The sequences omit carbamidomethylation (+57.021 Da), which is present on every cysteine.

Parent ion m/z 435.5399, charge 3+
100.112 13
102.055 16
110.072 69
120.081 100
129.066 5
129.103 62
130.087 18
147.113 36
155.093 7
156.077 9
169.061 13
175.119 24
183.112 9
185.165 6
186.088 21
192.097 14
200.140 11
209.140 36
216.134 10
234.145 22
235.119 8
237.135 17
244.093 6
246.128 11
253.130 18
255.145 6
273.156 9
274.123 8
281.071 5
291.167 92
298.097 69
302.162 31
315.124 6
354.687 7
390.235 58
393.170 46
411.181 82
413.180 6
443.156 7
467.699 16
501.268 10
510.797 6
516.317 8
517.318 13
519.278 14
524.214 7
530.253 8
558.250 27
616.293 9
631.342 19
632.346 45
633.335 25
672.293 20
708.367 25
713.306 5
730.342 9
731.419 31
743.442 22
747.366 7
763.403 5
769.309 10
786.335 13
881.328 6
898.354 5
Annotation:
imm(E): 102.055
imm(H): 110.072
imm(F): 120.081
y1-H2O: 129.103
y1-NH3: 130.087
y1: 147.113
y2-H2O: 216.134
y2: 234.145
int NE: 244.093
int CI-CO: 246.128
y3-H2O: 273.156
int CI: 274.123
y3: 291.167
b2: 298.097
y4: 390.235
b3-H2O: 393.170
b3: 411.181
y5-H2O: 501.268
y5: 519.278
a4: 530.253
b4: 558.250
y6-NH3: 616.293
b5: 672.293
y7-NH3: 730.342
y7: 747.366
b6-NH3: 769.309
b6: 786.335
b7-NH3: 898.354
Putative peptide: HCIFNNEVGSK
Chance of being right: 99%
Modified residues: only the fixed ones; Precursor error: -0.0 ppm; Explained intensity: 62%; Protein: Lipoprotein (VC_A0125, Q9KN40); Protein positions: 48-58

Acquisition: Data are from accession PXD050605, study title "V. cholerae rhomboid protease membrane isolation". Species of origin: Vibrio cholerae O1 biovar El Tor str. N16961. Membrane fractions of Vibrio cholerae wild type, a glpG deletion mutant and an rssP insertion mutant were compared by label-free proteomics. The aim was to find proteins that need the rhomboid proteases GlpG or RssP for membrane localization. Sample conditions: strain: N16961; material: membrane fraction; fraction: gel band 10. Proteolysis: trypsin. For these measurements the instrument was Orbitrap Fusion Lumos.